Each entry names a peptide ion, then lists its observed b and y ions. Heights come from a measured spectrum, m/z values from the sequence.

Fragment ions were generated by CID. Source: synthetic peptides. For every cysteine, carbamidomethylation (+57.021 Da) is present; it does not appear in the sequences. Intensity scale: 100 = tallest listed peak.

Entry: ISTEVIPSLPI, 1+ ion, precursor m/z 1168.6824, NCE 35
peak_mz:429.271, i:1, id:y4
peak_mz:526.324, i:23, id:y5
peak_mz:530.282, i:4, id:b5
peak_mz:639.408, i:4, id:y6
peak_mz:643.366, i:5, id:b6
peak_mz:740.419, i:2, id:b7
peak_mz:827.451, i:21, id:b8
peak_mz:867.519, i:1, id:y8
peak_mz:940.535, i:100, id:b9
peak_mz:1037.588, i:2, id:b10
peak_mz:1055.598, i:1, id:y10

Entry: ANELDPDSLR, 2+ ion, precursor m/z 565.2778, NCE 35
peak_mz:175.119, i:1, id:y1
peak_mz:186.087, i:11, id:b2
peak_mz:288.203, i:2, id:y2
peak_mz:294.161, i:1, id:y5++
peak_mz:315.130, i:22, id:b3
peak_mz:351.674, i:1, id:y6++
peak_mz:375.235, i:4, id:y3
peak_mz:428.214, i:27, id:b4
peak_mz:472.738, i:4, id:y8++
peak_mz:490.262, i:1, id:y4
peak_mz:529.759, i:7, id:y9++
peak_mz:543.241, i:55, id:b5
peak_mz:587.315, i:100, id:y5
peak_mz:640.294, i:1, id:b6
peak_mz:702.342, i:85, id:y6
peak_mz:755.321, i:2, id:b7
peak_mz:815.426, i:42, id:y7
peak_mz:842.353, i:2, id:b8
peak_mz:944.468, i:22, id:y8
peak_mz:955.437, i:3, id:b9

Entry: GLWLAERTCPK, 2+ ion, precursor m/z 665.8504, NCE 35
peak_mz:244.166, i:26, id:y2
peak_mz:357.192, i:29, id:b3
peak_mz:404.196, i:9, id:y3
peak_mz:413.732, i:1, id:b7++
peak_mz:431.216, i:4, id:y7++
peak_mz:464.256, i:1, id:b8++
peak_mz:470.276, i:9, id:b4
peak_mz:487.758, i:19, id:y8++
peak_mz:505.244, i:10, id:y4
peak_mz:541.313, i:8, id:b5
peak_mz:544.271, i:2, id:b9++
peak_mz:580.798, i:87, id:y9++
peak_mz:592.798, i:3, id:b10++
peak_mz:637.340, i:4, id:y10++
peak_mz:661.345, i:13, id:y5
peak_mz:670.356, i:3, id:b6
peak_mz:790.388, i:32, id:y6
peak_mz:826.457, i:17, id:b7
peak_mz:861.425, i:86, id:y7
peak_mz:927.505, i:13, id:b8
peak_mz:974.509, i:42, id:y8
peak_mz:1087.535, i:100, id:b9
peak_mz:1160.588, i:7, id:y9
peak_mz:1184.588, i:1, id:b10

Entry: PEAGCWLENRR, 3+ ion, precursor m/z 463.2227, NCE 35
peak_mz:166.114, i:1, id:y2++
peak_mz:175.119, i:1, id:y1
peak_mz:223.135, i:6, id:y3++
peak_mz:227.103, i:13, id:b2
peak_mz:287.656, i:1, id:y4++
peak_mz:298.140, i:3, id:b3
peak_mz:331.220, i:1, id:y2
peak_mz:344.198, i:1, id:y5++
peak_mz:355.161, i:1, id:b4
peak_mz:437.238, i:2, id:y6++
peak_mz:445.263, i:4, id:y3
peak_mz:515.192, i:1, id:b5
peak_mz:517.253, i:2, id:y7++
peak_mz:545.764, i:13, id:y8++
peak_mz:574.306, i:1, id:y4
peak_mz:581.283, i:100, id:y9++
peak_mz:607.275, i:2, id:b10++
peak_mz:645.804, i:56, id:y10++
peak_mz:687.390, i:1, id:y5
peak_mz:701.271, i:1, id:b6
peak_mz:814.355, i:1, id:b7
peak_mz:873.469, i:1, id:y6
peak_mz:943.398, i:1, id:b8
peak_mz:1057.441, i:1, id:b9
peak_mz:1161.558, i:1, id:y9

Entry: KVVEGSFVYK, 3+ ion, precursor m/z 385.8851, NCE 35
peak_mz:147.113, i:17, id:y1
peak_mz:164.123, i:1, id:b3++
peak_mz:205.126, i:3, id:y3++
peak_mz:228.171, i:6, id:b2
peak_mz:228.644, i:6, id:b4++
peak_mz:257.155, i:7, id:b5++
peak_mz:278.660, i:23, id:y4++
peak_mz:300.671, i:21, id:b6++
peak_mz:310.176, i:10, id:y2
peak_mz:322.176, i:8, id:y5++
peak_mz:327.239, i:8, id:b3
peak_mz:350.687, i:13, id:y6++
peak_mz:374.205, i:100, id:b7++
peak_mz:409.245, i:28, id:y3
peak_mz:415.208, i:7, id:y7++
peak_mz:423.740, i:10, id:b8++
peak_mz:456.282, i:17, id:b4
peak_mz:464.742, i:11, id:y8++
peak_mz:505.271, i:31, id:b9++
peak_mz:513.303, i:22, id:b5
peak_mz:514.277, i:19, id:y9++
peak_mz:556.313, i:17, id:y4
peak_mz:600.335, i:13, id:b6
peak_mz:643.345, i:5, id:y5
peak_mz:700.366, i:3, id:y6
peak_mz:747.404, i:4, id:b7
peak_mz:829.409, i:1, id:y7
peak_mz:846.472, i:1, id:b8

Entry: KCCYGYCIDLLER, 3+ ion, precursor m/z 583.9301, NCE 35
peak_mz:175.119, i:2, id:y1
peak_mz:265.668, i:1, id:y4++
peak_mz:289.133, i:1, id:b2
peak_mz:304.162, i:24, id:y2
peak_mz:306.617, i:1, id:b4++
peak_mz:323.182, i:2, id:y5++
peak_mz:335.128, i:2, id:b5++
peak_mz:379.724, i:13, id:y6++
peak_mz:417.246, i:56, id:y3
peak_mz:449.164, i:3, id:b3
peak_mz:459.739, i:28, id:y7++
peak_mz:496.675, i:64, id:b7++
peak_mz:530.330, i:26, id:y4
peak_mz:541.271, i:4, id:y8++
peak_mz:553.217, i:37, id:b8++
peak_mz:569.782, i:4, id:y9++
peak_mz:610.730, i:24, id:b9++
peak_mz:612.227, i:9, id:b4
peak_mz:645.357, i:100, id:y5
peak_mz:651.313, i:3, id:y10++
peak_mz:667.272, i:16, id:b10++
peak_mz:669.248, i:15, id:b5
peak_mz:723.814, i:19, id:b11++
peak_mz:731.329, i:1, id:y11++
peak_mz:758.441, i:51, id:y6
peak_mz:788.336, i:13, id:b12++
peak_mz:811.344, i:1, id:y12++
peak_mz:832.312, i:23, id:b6
peak_mz:918.471, i:18, id:y7
peak_mz:992.342, i:15, id:b7
peak_mz:1081.535, i:1, id:y8
peak_mz:1105.426, i:2, id:b8
peak_mz:1138.556, i:1, id:y9
peak_mz:1220.453, i:1, id:b9
peak_mz:1301.620, i:1, id:y10
peak_mz:1333.537, i:1, id:b10

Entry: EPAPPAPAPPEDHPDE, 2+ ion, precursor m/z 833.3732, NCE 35
peak_mz:263.087, i:1, id:y2
peak_mz:298.140, i:1, id:b3
peak_mz:360.140, i:4, id:y3
peak_mz:395.193, i:1, id:b4
peak_mz:468.191, i:1, id:y8++
peak_mz:492.245, i:1, id:b5
peak_mz:497.199, i:2, id:y4
peak_mz:552.236, i:1, id:y10++
peak_mz:563.282, i:3, id:b6
peak_mz:587.754, i:1, id:y11++
peak_mz:612.226, i:3, id:y5
peak_mz:636.281, i:1, id:y12++
peak_mz:653.807, i:1, id:b13++
peak_mz:660.335, i:1, id:b7
peak_mz:684.807, i:100, id:y13++
peak_mz:702.333, i:1, id:b14++
peak_mz:720.326, i:13, id:y14++
peak_mz:731.372, i:3, id:b8
peak_mz:741.269, i:1, id:y6
peak_mz:759.847, i:2, id:b15++
peak_mz:768.852, i:1, id:y15++
peak_mz:838.321, i:1, id:y7
peak_mz:925.478, i:1, id:b10
peak_mz:935.374, i:48, id:y8
peak_mz:1006.411, i:2, id:y9
peak_mz:1054.520, i:1, id:b11
peak_mz:1103.464, i:83, id:y10
peak_mz:1169.547, i:2, id:b12
peak_mz:1174.501, i:2, id:y11
peak_mz:1271.554, i:6, id:y12
peak_mz:1306.606, i:4, id:b13
peak_mz:1368.607, i:3, id:y13
peak_mz:1439.644, i:1, id:y14
peak_mz:1536.697, i:1, id:y15

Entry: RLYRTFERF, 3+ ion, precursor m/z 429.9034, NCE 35
peak_mz:166.086, i:15, id:y1
peak_mz:217.132, i:2, id:b3++
peak_mz:226.119, i:3, id:y3++
peak_mz:270.192, i:22, id:b2
peak_mz:295.182, i:77, id:b4++
peak_mz:299.653, i:10, id:y4++
peak_mz:322.187, i:46, id:y2
peak_mz:345.706, i:14, id:b5++
peak_mz:350.177, i:5, id:y5++
peak_mz:419.240, i:22, id:b6++
peak_mz:433.256, i:15, id:b3
peak_mz:451.230, i:50, id:y3
peak_mz:483.761, i:100, id:b7++
peak_mz:509.759, i:26, id:y7++
peak_mz:566.301, i:35, id:y8++
peak_mz:589.357, i:1, id:b4
peak_mz:598.298, i:47, id:y4
peak_mz:690.405, i:1, id:b5
peak_mz:699.346, i:39, id:y5
peak_mz:837.473, i:1, id:b6
peak_mz:855.447, i:1, id:y6
peak_mz:966.516, i:1, id:b7

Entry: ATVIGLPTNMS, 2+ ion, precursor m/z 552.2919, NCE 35
peak_mz:173.092, i:4, id:b2
peak_mz:237.090, i:4, id:y2
peak_mz:272.160, i:18, id:b3
peak_mz:351.133, i:6, id:y3
peak_mz:385.245, i:64, id:b4
peak_mz:442.266, i:32, id:b5
peak_mz:555.350, i:1, id:b6
peak_mz:652.403, i:4, id:b7
peak_mz:662.318, i:31, id:y6
peak_mz:719.339, i:100, id:y7
peak_mz:753.451, i:7, id:b8
peak_mz:832.423, i:39, id:y8
peak_mz:867.493, i:8, id:b9
peak_mz:931.492, i:13, id:y9
peak_mz:998.534, i:2, id:b10

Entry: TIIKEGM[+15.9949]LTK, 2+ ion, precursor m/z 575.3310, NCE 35
peak_mz:215.139, i:20, id:b2
peak_mz:248.160, i:3, id:y2
peak_mz:283.154, i:3, id:y5++
peak_mz:293.184, i:1, id:b5++
peak_mz:328.223, i:8, id:b3
peak_mz:361.245, i:3, id:y3
peak_mz:395.212, i:2, id:b7++
peak_mz:411.723, i:10, id:y7++
peak_mz:451.754, i:1, id:b8++
peak_mz:456.318, i:3, id:b4
peak_mz:468.265, i:100, id:y8++
peak_mz:502.278, i:5, id:b9++
peak_mz:508.280, i:3, id:y4
peak_mz:524.807, i:4, id:y9++
peak_mz:565.301, i:57, id:y5
peak_mz:585.361, i:8, id:b5
peak_mz:642.382, i:2, id:b6
peak_mz:694.344, i:48, id:y6
peak_mz:789.417, i:8, id:b7
peak_mz:822.439, i:48, id:y7
peak_mz:902.502, i:7, id:b8
peak_mz:935.523, i:56, id:y8
peak_mz:1003.549, i:18, id:b9
peak_mz:1048.607, i:1, id:y9

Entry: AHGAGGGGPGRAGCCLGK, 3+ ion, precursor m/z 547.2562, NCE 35
peak_mz:159.113, i:1, id:y3++
peak_mz:169.085, i:1, id:b4++
peak_mz:204.134, i:1, id:y2
peak_mz:209.103, i:14, id:b2
peak_mz:226.106, i:1, id:b6++
peak_mz:239.128, i:1, id:y4++
peak_mz:266.125, i:3, id:b3
peak_mz:283.128, i:1, id:b8++
peak_mz:317.218, i:1, id:y3
peak_mz:319.143, i:1, id:y5++
peak_mz:331.654, i:1, id:b9++
peak_mz:337.162, i:3, id:b4
peak_mz:347.654, i:1, id:y6++
peak_mz:360.165, i:1, id:b10++
peak_mz:383.173, i:1, id:y7++
peak_mz:394.183, i:1, id:b5
peak_mz:438.215, i:1, id:b11++
peak_mz:451.205, i:1, id:b6
peak_mz:461.223, i:1, id:y8++
peak_mz:473.734, i:2, id:b12++
peak_mz:502.244, i:3, id:b13++
peak_mz:538.260, i:23, id:y10++
peak_mz:566.771, i:1, id:y11++
peak_mz:582.260, i:1, id:b14++
peak_mz:595.282, i:2, id:y12++
peak_mz:623.793, i:4, id:y13++
peak_mz:637.280, i:1, id:y5
peak_mz:652.303, i:18, id:y14++
peak_mz:662.275, i:3, id:b15++
peak_mz:662.300, i:3, id:b9
peak_mz:687.822, i:15, id:y15++
peak_mz:694.301, i:3, id:y6
peak_mz:716.333, i:100, id:y16++
peak_mz:718.817, i:3, id:b16++
peak_mz:719.322, i:3, id:b10
peak_mz:747.328, i:5, id:b17++
peak_mz:765.338, i:2, id:y7
peak_mz:784.862, i:1, id:y17++
peak_mz:875.423, i:1, id:b11
peak_mz:921.439, i:1, id:y8
peak_mz:946.460, i:1, id:b12
peak_mz:978.461, i:1, id:y9
peak_mz:1132.535, i:1, id:y11
peak_mz:1189.557, i:1, id:y12
peak_mz:1303.599, i:1, id:y14